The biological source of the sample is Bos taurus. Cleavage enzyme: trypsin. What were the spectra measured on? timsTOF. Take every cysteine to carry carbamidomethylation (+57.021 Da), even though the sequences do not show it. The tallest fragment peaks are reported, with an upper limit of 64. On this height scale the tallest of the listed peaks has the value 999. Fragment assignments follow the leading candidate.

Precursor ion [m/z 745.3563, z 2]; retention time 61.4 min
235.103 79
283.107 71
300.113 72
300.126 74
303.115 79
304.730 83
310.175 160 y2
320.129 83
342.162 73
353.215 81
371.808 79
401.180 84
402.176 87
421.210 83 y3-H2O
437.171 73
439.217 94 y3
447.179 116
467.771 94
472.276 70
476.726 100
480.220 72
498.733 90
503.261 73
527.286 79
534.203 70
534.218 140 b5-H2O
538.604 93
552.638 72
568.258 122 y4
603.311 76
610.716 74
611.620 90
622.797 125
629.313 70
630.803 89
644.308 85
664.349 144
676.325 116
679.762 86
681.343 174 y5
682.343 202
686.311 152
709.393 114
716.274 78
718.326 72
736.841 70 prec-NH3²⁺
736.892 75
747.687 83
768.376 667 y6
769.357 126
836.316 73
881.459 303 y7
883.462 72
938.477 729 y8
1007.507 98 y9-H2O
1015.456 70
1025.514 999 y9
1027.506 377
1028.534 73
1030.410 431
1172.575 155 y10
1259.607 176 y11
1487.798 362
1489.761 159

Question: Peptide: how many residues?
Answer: 13 amino acid residues.

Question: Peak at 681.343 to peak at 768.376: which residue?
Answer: With a residue mass of 87.032, serine (S) matches the gap of 87.033.

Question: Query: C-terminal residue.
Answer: Residue: lysine (K).

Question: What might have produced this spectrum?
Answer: ETSFSGLSLEEYK
Match probability: 0.99

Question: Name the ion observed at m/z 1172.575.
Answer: The ion y10 accounts for m/z 1172.575: the last 10 residues (FSGLSLEEYK), charge 1+.

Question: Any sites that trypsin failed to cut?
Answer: No site was missed.

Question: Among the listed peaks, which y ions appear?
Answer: y2, y3, y4, y5, y6, y7, y8, y9, y10 and y11.